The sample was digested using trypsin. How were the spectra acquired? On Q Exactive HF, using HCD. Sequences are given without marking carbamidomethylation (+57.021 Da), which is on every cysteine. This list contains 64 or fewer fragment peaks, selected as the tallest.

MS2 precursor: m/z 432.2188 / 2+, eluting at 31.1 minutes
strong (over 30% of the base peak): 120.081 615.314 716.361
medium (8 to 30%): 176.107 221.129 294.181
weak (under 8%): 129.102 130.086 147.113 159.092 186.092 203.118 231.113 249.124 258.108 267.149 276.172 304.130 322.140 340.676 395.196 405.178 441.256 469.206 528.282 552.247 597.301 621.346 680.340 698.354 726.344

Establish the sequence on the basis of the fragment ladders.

Taking the precursor at m/z 432.2188 with its charge of 2+, we get a neutral mass of 862.423 Da.

y ions: C-terminus first, starting mass water plus a proton (19.018):
y1 147.113: +128.095 = K
y2 294.181: +147.068 = F
y4 528.282: +234.101 = possibly A + Y, or F + S, or H + P (order not shown)
y5 615.314: +87.032 = S
y6 716.361: +101.047 = T
Remainder from the last y ion to MH+: 147.07 = F

What the steps support is FTS[234.101 Da]FK; they leave the rest open.

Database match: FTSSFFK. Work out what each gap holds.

234.101: SF, 234.100 by calculation
Peptide mass: 862.423 Da (calculated).

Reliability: 99%
Identified fragments:
147.113: y1
294.181: y2
528.282: y4
615.314: y5
716.361: y6
249.124: b2
129.102: y1-H2O
130.086: y1-NH3
276.172: y2-H2O
597.301: y5-H2O
698.354: y6-H2O
231.113: b2-H2O
405.178: b4-H2O
552.247: b5-H2O
221.129: a2
304.130: int. SSF-H2O
322.140: int. SSF
469.206: int. SSFF
120.081: imm. F